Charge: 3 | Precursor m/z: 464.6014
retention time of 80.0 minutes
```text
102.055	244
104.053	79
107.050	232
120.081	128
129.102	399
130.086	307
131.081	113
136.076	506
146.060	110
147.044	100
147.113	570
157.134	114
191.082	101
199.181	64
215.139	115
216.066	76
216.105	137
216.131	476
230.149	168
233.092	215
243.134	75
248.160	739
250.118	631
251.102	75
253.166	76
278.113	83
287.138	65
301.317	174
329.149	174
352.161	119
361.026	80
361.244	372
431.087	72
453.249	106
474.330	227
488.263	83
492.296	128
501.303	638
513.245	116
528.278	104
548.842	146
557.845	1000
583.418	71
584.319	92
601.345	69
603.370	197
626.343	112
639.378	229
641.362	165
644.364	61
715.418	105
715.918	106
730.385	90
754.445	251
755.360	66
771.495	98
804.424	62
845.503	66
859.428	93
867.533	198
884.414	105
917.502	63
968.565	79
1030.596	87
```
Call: NYIRLEELLTK (99%)
PTMs: none
Elemental formula: C63H106N16O19
Theoretical neutral mass: 1390.7820 Da
Precursor mass error: +0.3 ppm
Explained intensity: 58%
Backbone bonds with an ion: 9 of 10
Protein: BAG family molecular chaperone regulator 5 (Bag5, Q8CI32)
Position in protein: 394-404
Species: Mus musculus
Precursor neutral mass: 1390.782 Da
Labelled peaks:
| m/z | ion |
|---|---|
| 102.055 | imm E |
| 129.102 | y1-H2O |
| 130.086 | y1-NH3 |
| 136.076 | imm Y |
| 147.113 | y1 |
| 215.139 | int(LT) |
| 230.149 | y2-H2O |
| 243.134 | int(LE) |
| 248.160 | y2 |
| 250.118 | a2 |
| 278.113 | b2 |
| 361.244 | y3 |
| 474.330 | y4 |
| 492.296 | y8-H2O^2 |
| 501.303 | y8^2 |
| 528.278 | int(RLEE) |
| 548.842 | y9-H2O^2 |
| 557.845 | y9^2 |
| 603.370 | y5 |
| 639.378 | y10^2 |
| 845.503 | y7 |

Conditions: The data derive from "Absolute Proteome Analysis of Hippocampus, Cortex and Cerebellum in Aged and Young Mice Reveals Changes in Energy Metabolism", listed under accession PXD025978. The sample comes from Mus musculus. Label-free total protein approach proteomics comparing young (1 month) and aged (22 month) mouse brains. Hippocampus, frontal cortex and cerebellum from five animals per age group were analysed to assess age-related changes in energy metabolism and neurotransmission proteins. Sample conditions: strain: C57BL/10J; extract: SDS lysate, MED FASP LysC and trypsin digest. Enzymatic digestion was performed using trypsin. Instrument: Q Exactive HF, HCD.